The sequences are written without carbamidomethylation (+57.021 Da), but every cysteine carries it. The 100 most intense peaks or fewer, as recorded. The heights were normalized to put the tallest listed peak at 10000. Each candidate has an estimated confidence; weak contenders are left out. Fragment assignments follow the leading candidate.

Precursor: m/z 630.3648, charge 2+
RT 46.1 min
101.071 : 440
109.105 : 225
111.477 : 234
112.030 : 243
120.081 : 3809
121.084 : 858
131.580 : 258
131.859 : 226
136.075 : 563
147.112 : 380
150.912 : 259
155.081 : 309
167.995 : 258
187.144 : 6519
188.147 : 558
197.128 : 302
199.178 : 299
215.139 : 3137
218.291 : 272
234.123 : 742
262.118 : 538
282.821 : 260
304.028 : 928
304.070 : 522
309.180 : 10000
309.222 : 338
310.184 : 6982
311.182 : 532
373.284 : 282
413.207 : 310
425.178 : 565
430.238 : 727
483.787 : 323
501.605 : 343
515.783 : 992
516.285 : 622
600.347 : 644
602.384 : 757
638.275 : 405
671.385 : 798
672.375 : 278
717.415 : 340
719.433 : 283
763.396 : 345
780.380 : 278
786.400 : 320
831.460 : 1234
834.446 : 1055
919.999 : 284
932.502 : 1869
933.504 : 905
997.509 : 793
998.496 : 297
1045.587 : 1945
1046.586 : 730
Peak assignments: 147.112 is y1; 373.284 is y3; 602.384 is y6; 717.415 is y7; 831.460 is y8; 932.502 is y9; 1045.587 is y10; 215.139 is b2; 786.400 is b8; 197.128 is b2-H2O; 187.144 is a2; 188.147 is a2+i; 933.504 is y9+i; 1046.586 is y10+i
Peptide: TIITNDGATILK
Confidence in the match: 99%
Other candidates: none in contention
Modifications: none | Chemical formula: C55H98N14O19 | Monoisotopic mass: 1258.7133 Da | Matched intensity: 33% | Protein match: CCT-beta (TGME49_243710, A0A125YLE3) | Location: 65-76

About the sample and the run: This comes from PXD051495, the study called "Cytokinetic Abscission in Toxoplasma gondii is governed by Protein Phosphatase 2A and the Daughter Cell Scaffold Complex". Organism of origin: Toxoplasma gondii. Parasite lysates immunoprecipitated with anti-Ty or anti-myc on protein A beads; iST kit (IP) or urea/trypsin in-solution digestion (input); nanoLC C18 90 min gradient, Q Exactive HF, data-dependent HCD. Digestion: trypsin. Measurements were performed with Q Exactive HF as the instrument.